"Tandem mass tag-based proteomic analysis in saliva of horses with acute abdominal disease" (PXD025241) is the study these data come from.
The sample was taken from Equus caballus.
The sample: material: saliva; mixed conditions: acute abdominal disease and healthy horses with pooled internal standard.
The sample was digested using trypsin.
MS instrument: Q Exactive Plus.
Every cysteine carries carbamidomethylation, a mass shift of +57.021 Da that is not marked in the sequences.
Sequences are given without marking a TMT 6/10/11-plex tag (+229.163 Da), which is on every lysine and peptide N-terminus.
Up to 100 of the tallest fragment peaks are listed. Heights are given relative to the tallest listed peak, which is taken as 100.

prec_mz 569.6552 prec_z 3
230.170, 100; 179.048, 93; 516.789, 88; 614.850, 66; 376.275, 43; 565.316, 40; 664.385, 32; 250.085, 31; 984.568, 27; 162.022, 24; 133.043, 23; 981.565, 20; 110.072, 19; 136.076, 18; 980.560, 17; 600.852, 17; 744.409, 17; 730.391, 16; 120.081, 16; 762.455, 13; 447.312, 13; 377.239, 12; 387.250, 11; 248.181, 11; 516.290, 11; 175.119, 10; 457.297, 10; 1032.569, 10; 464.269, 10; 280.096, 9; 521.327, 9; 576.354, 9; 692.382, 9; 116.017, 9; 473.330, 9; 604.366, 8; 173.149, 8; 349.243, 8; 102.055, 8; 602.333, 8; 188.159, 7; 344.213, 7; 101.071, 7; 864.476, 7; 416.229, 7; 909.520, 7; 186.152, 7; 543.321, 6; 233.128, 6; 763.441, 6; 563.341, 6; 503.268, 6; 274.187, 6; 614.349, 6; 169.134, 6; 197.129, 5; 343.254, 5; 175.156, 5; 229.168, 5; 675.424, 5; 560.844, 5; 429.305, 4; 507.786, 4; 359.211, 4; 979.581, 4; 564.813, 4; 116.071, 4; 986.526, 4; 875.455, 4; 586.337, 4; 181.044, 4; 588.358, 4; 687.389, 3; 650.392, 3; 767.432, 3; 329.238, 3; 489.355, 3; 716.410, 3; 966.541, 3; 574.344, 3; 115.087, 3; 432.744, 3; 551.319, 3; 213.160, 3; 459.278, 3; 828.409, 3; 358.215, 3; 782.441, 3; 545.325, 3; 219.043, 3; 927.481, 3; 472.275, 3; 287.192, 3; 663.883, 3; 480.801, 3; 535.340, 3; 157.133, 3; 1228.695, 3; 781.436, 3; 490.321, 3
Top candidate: GESVQIPYNNK
Estimated confidence: 90%
Chemical formula: C70[13C]8H125N17[15N]2O23 | Calculated monoisotopic mass: 1705.9405 Da | Backbone bonds with an ion: 10 of 10 | Species: Equus caballus | Order not shown by the fragments: none
Fragment assignments:
mz,ion
101.071,Q immonium
102.055,E immonium
136.076,Y immonium
230.170,whole tag
287.192,b(1)
376.275,y(1)
416.229,b(2)
432.744,y(5) 2+
490.321,y(2)
503.268,b(3)
574.344,a(4)
602.333,b(4)
604.366,y(3)
730.391,b(5)
767.432,y(4)
864.476,y(5)